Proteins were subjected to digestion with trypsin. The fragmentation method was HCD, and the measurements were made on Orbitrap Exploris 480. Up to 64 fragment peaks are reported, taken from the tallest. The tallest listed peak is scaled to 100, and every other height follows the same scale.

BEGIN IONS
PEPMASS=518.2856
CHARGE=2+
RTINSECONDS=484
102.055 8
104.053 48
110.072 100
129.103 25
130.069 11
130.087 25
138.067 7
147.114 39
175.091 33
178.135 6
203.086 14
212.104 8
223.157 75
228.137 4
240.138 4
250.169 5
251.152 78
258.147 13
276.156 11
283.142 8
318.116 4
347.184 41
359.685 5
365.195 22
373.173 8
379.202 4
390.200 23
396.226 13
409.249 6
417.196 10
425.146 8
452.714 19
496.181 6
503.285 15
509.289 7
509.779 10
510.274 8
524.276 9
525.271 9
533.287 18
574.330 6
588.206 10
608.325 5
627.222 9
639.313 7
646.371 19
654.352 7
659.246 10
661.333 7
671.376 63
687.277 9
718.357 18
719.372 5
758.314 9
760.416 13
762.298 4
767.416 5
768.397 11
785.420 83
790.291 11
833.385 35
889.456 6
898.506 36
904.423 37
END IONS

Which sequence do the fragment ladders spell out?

For precursor m/z 518.2856 and charge 2+: neutral mass 1034.557 Da.

The y ladder begins at 19.018 (water plus a proton) and is read from the C-terminus:
y1 147.114: +128.096 = K
y2 276.156: +129.042 = E
y3 390.200: +114.044 = N
y4 503.285: +113.085 = L/I
y6 671.376: +168.091 = a mass that would fit A + P
y7 785.420: +114.044 = N
y8 898.506: +113.086 = L/I
The last y ion falls 137.06 short of MH+, which corresponds to H

The b ions, taken from the N-terminus, build up from a proton (1.007):
b2 251.152: +250.145 = a mass that would fit H + L/I
b3 365.195: +114.043 = N
b5 533.287: +168.092 = a mass that would fit A + P
b6 646.371: +113.084 = L/I
b7 760.416: +114.045 = N
b8 889.456: +129.040 = E
From the last b ion to the whole peptide (MH+ - H2O): 128.10 = K

So far the sequence reads HLN(168.092 Da)LNEK, with masses in place of the unread parts. L stands for leucine or isoleucine, which have the same mass.

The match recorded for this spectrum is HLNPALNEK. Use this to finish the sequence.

The gap of 168.092 is PA, calculated 168.090.
Its calculated mass is 1034.551 Da, and the precursor gives 1034.557.

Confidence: 0.99
Ion assignments: 147.114: y1 +K, 276.156: y2 +E, 390.200: y3 +N, 503.285: y4 +L, 671.376: y6 +PA, 785.420: y7 +N, 898.506: y8 +L, 251.152: b2 +HL, 365.195: b3 +N, 533.287: b5 +PA, 646.371: b6 +L, 760.416: b7 +N, 889.456: b8 +E, 129.103: y1-18, 130.087: y1-17, 258.147: y2-18, 373.173: y3-17, 654.352: y6-17, 767.416: y7-18, 768.397: y7-17, 347.184: b3-18, 223.157: a2, 212.104: internal-NP, 228.137: internal-LN, 283.142: internal-NPA, 396.226: internal-LNPA, 525.271: internal-PALNE, 102.055: imm E, 110.072: imm H
Apparently also in the isolation window: MADGHDYVK (2+, m/z 518.24): 203.086: b2, 318.116: b3, 409.249: y3, 524.276: y4, 627.222: b6, 661.333: y5, 718.357: y6, 790.291: b7, 833.385: y7, 904.423: y8